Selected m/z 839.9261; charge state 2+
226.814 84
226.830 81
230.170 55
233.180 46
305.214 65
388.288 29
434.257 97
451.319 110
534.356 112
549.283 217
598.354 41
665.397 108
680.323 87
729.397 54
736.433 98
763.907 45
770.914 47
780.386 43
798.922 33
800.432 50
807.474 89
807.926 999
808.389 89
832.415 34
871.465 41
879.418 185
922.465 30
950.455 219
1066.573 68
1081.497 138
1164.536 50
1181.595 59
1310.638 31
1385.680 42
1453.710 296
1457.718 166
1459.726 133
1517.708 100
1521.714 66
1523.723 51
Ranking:
1. (+304.21)-EDMQAAMM(+15.99)K(+304.21) (near certain)
Modified residues: a TMTpro tag on the N-terminus, oxidation on M8 and a TMTpro tag on K9; Theoretical neutral mass: 1677.8385 Da; Precursor error: -0.5 ppm; Bond coverage: 8 of 8; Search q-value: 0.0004; From protein: Peptidyl-prolyl cis-trans isomerase (fkpA, Q6MK44); Residues: 74-82; Taxon: Bdellovibrio bacteriovorus; Neutral mass: 1677.838 Da; Order taken from the database: none
Identified fragments: y(1) at 451.319; y(2) at 598.354; y(3) at 729.397; y(4) at 800.432; y(5) at 871.465; b(1) at 434.257; b(2) at 549.283; b(3) at 680.323; b(4) at 808.389; b(5) at 879.418; b(6) at 950.455; b(7) at 1081.497; y(2)-CH4SO at 534.356; y(3)-CH4SO at 665.397; y(4)-CH4SO at 736.433; y(5)-CH4SO at 807.474; y(7)-CH4SO at 1066.573; y(8)-CH4SO at 1181.595; b(8)-CH4SO at 1164.536; a(4) at 780.386; a(6) at 922.465; parent-CH4SO++ at 807.926; tag ion at 305.214

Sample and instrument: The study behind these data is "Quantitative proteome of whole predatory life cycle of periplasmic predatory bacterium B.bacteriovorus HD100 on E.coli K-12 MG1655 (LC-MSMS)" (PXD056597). Species: Bdellovibrio bacteriovorus HD100. Sample conditions: strain: HD100 and K-12 MG1655; material: cell pellet; genotype: wild type; medium: Ca/HEPES buffer. Peptides were generated by digestion with trypsin. The instrument was Orbitrap Fusion Lumos.